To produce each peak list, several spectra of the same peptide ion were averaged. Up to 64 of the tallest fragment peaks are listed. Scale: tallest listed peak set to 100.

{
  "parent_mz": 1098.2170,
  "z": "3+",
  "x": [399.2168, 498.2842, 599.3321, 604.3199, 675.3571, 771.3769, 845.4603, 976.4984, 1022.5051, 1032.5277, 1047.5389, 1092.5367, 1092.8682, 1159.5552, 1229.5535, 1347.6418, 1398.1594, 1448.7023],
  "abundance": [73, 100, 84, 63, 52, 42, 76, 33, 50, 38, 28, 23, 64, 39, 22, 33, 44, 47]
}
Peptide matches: {"EVVAVTGDGTNDAPALHEADIGLAMGIAGTEVAK": 0.90}
Modified residues: none
Explained intensity: 75%
Bonds covered: 10 of 33
Residues the ladder does not order: E1-A4, G7-D8, G9-A13, P14-L23, G26-I27, G29-K34
Peak identities: b_4 = 399.2168, b_5 = 498.2842, b_6 = 599.3321, y_6 = 604.3199, y_7 = 675.3571, b_8 = 771.3769, y_9 = 845.4603, y_10 = 976.4984, y_21²⁺ = 1032.5277, y_11 = 1047.5389, b_13 = 1229.5535, y_28²⁺ = 1347.6418, y_29²⁺ = 1398.1594

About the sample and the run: Sample organism: Zea mays. For these spectra the fragmentation method was CID.